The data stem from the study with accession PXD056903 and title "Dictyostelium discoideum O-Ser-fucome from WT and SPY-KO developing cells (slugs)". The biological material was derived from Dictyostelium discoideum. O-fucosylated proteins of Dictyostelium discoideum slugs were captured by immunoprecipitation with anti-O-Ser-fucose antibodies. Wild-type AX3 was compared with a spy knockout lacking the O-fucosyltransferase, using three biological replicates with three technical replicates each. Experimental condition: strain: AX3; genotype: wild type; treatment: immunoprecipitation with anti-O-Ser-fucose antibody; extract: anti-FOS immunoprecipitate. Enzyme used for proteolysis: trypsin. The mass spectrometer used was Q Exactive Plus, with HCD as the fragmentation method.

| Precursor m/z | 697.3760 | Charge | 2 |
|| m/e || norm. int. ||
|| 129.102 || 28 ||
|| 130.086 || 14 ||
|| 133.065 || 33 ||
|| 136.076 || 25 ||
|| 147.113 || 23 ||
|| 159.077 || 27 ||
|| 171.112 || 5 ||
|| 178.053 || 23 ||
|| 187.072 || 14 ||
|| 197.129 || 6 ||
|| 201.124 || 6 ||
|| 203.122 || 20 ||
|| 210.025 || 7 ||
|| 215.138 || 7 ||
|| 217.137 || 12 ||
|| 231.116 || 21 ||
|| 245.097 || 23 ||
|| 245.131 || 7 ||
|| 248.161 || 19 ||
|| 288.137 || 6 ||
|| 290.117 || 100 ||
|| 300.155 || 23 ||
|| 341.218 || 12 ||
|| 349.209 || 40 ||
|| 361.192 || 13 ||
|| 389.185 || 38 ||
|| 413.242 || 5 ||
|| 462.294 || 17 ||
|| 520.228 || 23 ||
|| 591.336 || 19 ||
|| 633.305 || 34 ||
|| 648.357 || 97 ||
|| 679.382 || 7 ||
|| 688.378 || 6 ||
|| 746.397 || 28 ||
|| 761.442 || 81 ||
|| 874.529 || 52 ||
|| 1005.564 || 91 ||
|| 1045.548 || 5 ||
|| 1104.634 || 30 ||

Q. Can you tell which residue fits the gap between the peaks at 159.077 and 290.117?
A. The step is 131.040; methionine (M) has residue mass 131.040 and matches it.

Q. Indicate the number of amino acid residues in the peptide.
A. The peptide is 13 residues long.

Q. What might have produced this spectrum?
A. TGMVMILGEITTK
Probability: 99%
Alternative assignments: nothing close

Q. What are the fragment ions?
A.
147.113,y1
248.161,y2
349.209,y3
462.294,y4
591.336,y5
648.357,y6
761.442,y7
874.529,y8
1005.564,y9
1104.634,y10
159.077,b2
290.117,b3
389.185,b4
520.228,b5
633.305,b6
746.397,b7
1045.548,b10
129.102,y1-H2O
130.086,y1-NH3
361.192,a4
688.378,parent-H2O^2+
171.112,int LG
187.072,int GE
197.129,int IT-H2O
203.122,int MV-CO
215.138,int IT
217.137,int MI-CO
231.116,int MV
245.131,int MI
288.137,int GMV
300.155,int LGE
413.242,int ILGE

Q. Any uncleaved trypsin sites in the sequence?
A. None.